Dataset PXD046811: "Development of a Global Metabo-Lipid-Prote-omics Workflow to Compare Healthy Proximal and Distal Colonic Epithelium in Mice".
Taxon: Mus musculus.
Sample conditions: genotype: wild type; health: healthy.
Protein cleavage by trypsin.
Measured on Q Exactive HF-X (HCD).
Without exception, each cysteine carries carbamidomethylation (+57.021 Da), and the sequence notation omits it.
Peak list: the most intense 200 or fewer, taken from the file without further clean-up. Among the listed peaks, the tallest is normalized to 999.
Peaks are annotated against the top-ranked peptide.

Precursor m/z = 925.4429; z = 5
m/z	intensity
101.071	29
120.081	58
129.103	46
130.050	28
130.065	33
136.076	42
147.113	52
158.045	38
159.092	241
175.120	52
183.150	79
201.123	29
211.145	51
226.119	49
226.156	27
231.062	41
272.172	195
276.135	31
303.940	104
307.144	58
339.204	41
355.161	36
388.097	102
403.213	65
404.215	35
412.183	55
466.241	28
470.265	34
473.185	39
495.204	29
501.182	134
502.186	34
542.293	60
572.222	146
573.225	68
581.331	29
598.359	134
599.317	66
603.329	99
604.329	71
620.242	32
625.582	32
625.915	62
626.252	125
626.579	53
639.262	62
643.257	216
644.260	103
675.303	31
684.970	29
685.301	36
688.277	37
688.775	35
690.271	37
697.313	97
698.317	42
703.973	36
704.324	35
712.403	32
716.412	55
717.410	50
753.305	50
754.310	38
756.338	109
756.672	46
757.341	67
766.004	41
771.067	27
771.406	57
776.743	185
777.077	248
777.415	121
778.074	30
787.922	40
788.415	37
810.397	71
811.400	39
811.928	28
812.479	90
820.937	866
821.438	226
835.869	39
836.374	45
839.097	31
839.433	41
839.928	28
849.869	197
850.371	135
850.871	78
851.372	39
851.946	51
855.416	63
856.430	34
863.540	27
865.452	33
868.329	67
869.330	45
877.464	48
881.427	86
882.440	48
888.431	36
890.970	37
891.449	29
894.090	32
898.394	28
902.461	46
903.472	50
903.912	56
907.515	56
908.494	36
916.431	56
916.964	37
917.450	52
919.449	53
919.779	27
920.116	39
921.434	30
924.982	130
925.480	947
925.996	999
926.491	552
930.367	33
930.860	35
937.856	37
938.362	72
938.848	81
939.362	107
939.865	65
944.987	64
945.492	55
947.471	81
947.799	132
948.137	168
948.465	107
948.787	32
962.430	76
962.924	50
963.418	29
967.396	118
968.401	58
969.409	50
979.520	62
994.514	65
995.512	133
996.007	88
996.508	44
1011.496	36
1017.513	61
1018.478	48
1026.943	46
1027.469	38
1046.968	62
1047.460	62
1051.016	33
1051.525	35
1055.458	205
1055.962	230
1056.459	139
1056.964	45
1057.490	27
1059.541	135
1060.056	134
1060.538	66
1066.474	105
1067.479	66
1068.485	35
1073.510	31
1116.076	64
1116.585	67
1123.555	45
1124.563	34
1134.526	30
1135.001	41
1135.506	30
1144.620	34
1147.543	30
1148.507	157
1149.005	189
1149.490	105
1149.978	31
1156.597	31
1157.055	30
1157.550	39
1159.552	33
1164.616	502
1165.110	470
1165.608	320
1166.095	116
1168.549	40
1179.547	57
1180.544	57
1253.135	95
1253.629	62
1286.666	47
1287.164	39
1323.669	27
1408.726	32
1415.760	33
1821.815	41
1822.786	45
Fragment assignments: y(1) at 175.120, y(13)^2+ at 787.922, y(14)^2+ at 851.946, y(15)^2+ at 944.987, y(16)^2+ at 995.512, y(17)^2+ at 1059.541, y(18)^2+ at 1116.076, y(19)^2+ at 1164.616, y(19)^3+ at 776.743, b(16)^2+ at 849.869, b(17)^2+ at 898.394, b(18)^2+ at 962.430, b(19)^2+ at 1026.943, b(19)^3+ at 684.970, b(20)^2+ at 1055.458, b(20)^3+ at 703.973, b(21)^2+ at 1148.507, b(21)^3+ at 766.004, y(17)-NH3^2+ at 1051.016, b(3)-H2O at 355.161, internal LPQ at 339.204, internal PQEG at 412.183, imm. Q at 101.071, imm. F at 120.081, imm. Y at 136.076, imm. W at 159.092, b(19)^3+ isotope at 685.301, y(19)^3+ isotope at 777.077, y(19)^3+ 2nd isotope at 777.415, b(16)^2+ isotope at 850.371, b(16)^2+ 2nd isotope at 850.871, b(16)^2+ 3rd isotope at 851.372, y(15)^2+ isotope at 945.492, b(18)^2+ isotope at 962.924, b(18)^2+ 2nd isotope at 963.418, y(16)^2+ isotope at 996.007, y(16)^2+ 2nd isotope at 996.508, y(17)-NH3^2+ isotope at 1051.525, b(20)^2+ isotope at 1055.962, b(20)^2+ 2nd isotope at 1056.459, b(20)^2+ 3rd isotope at 1056.964, y(18)^2+ isotope at 1116.585, b(21)^2+ isotope at 1149.005, y(19)^2+ isotope at 1165.110, y(19)^2+ 2nd isotope at 1165.608
Interpretation: KEDAGHYQCGAHSSGLPQEGWPIQTWQLFVNEESTIPNRR
Confidence: 0.90
Molecular formula: C202H300N60O64S; Intensity explained: 29%; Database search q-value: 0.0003; Neutral mass: 4622.178 Da